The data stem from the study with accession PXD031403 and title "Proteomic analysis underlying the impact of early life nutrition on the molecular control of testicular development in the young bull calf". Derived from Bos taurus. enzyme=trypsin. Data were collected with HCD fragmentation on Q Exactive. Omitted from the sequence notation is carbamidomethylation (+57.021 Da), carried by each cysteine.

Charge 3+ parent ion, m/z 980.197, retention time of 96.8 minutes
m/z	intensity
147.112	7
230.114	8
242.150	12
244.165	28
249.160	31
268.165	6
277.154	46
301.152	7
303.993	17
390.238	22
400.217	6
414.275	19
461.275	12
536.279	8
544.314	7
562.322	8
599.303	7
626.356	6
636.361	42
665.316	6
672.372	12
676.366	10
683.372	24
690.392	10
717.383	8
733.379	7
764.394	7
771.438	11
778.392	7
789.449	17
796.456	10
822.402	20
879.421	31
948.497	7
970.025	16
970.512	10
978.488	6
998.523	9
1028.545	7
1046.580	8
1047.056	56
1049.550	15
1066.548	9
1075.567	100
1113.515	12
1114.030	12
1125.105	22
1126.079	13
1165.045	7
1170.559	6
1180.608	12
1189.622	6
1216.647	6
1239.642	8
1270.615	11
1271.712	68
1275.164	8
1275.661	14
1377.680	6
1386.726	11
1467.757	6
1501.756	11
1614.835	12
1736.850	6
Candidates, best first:
  YIIATQVGPGPQVLDDPGAHLLGPDGLPK [confident, 99%]
Monoisotopic mass: 2937.5600 Da | Cleavages seen: 20 of 28 | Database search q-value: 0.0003 | Source protein: Diphosphomevalonate decarboxylase (MVD, Q0P570) | Position in protein: 369-397 | Species: Bos taurus | Observed mass: 2937.569 Da
Peaks accounted for: y1 (147.112), y2 (244.165), y4 (414.275), y6 (626.356), y7 (683.372), y8 (796.456), y10 (1046.580), y13 (1271.712), y13^2+ (636.361), y14 (1386.726), y15 (1501.756), y16 (1614.835), y19^2+ (970.025), y20^2+ (998.523), y21^2+ (1047.056), y22^2+ (1075.567), y23^2+ (1125.105), y25^2+ (1239.642), y26^2+ (1275.164), b2 (277.154), b3 (390.238), b4 (461.275), b5 (562.322), b6 (690.392), b7 (789.449), y22-H2O^2+ (1066.548), y24-NH3^2+ (1180.608), b5-H2O (544.314), b6-H2O (672.372), b7-H2O (771.438), a2 (249.160), TQ internal (230.114), LGP internal (268.165), ATQ internal (301.152), ATQV internal (400.217), y26^2+ isotope (1275.661)